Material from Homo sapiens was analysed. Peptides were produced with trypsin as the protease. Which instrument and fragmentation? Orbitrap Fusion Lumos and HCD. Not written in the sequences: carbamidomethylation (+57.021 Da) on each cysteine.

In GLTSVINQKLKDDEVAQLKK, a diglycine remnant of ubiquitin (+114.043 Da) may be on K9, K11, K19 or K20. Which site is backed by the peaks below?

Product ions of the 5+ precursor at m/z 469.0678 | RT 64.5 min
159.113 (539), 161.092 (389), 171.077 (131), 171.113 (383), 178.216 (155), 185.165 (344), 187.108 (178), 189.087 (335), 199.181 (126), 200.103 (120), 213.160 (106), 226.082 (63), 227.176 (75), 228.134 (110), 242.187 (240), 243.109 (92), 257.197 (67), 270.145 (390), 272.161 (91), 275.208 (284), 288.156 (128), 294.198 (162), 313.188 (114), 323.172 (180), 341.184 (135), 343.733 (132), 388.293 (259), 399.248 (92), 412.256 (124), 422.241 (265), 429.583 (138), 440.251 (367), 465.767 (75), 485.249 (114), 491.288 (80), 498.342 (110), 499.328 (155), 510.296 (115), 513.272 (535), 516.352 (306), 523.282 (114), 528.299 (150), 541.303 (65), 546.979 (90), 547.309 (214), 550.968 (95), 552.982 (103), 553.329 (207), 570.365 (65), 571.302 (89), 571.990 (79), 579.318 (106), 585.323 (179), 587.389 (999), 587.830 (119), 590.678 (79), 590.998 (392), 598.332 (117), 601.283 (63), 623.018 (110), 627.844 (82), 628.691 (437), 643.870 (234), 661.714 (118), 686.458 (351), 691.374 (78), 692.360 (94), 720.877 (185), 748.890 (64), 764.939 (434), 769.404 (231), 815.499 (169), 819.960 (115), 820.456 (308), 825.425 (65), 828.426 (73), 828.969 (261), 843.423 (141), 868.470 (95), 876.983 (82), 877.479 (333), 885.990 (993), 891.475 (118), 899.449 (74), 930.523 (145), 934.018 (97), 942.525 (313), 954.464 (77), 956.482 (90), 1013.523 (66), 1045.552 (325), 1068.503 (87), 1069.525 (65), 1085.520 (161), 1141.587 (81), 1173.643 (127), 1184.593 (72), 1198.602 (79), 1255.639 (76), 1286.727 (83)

The ion evidence from y11+++ at 429.583, b9++ at 528.299 and y11++ at 643.870 matches a modified K9 and not a modification on K11. The evidence from y5+ at 587.389, y6+ at 686.458 and y9+ at 1045.552 fits K9 and not K19. The ion evidence from y5+ at 587.389, y6+ at 686.458 and y9+ at 1045.552 matches a modified K9 and not a modification on K20. The modification is placed on K9, which gives GLTSVINQK(gg)LKDDEVAQLKK.

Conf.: 99%
Annotation:
- int SV-CO, 159.113
- int TS-CO, 161.092
- int TS-H2O, 171.077
- b2+, 171.113
- int VI-CO, 185.165
- int SV, 187.108
- int TS, 189.087
- int AQ, 200.103
- int VI, 213.160
- int IN, 228.134
- int LK, 242.187
- int NQ, 243.109
- y2-H2O+, 257.197
- int TSV-H2O, 270.145
- b3+, 272.161
- y2+, 275.208
- int TSV, 288.156
- y5++, 294.198
- int AQL, 313.188
- b4-H2O+, 341.184
- y6++, 343.733
- y3+, 388.293
- y7-H2O++, 399.248
- int VAQL, 412.256
- y11+++, 429.583
- b5-H2O+, 440.251
- y8++, 465.767
- int NQK(gg), 485.249
- y4-H2O+, 498.342
- y4-NH3+, 499.328
- y12+++, 510.296
- y4+, 516.352
- y9++, 523.282
- b9++, 528.299
- y13+++, 552.982
- y5-NH3+, 570.365
- y5+, 587.389
- y14+++, 590.998
- int INQK(gg), 598.332
- y15+++, 628.691
- y11++, 643.870
- y16+++, 661.714
- y6+, 686.458
- y12++, 764.939
- y7+, 815.499
- y13-H2O++, 819.960
- y13-NH3++, 820.456
- y13++, 828.969
- y14-H2O++, 876.983
- y14-NH3++, 877.479
- y14++, 885.990
- y8+, 930.523
- y15-NH3++, 934.018
- y15++, 942.525
- y9+, 1045.552
- y10+, 1173.643
- y11+, 1286.727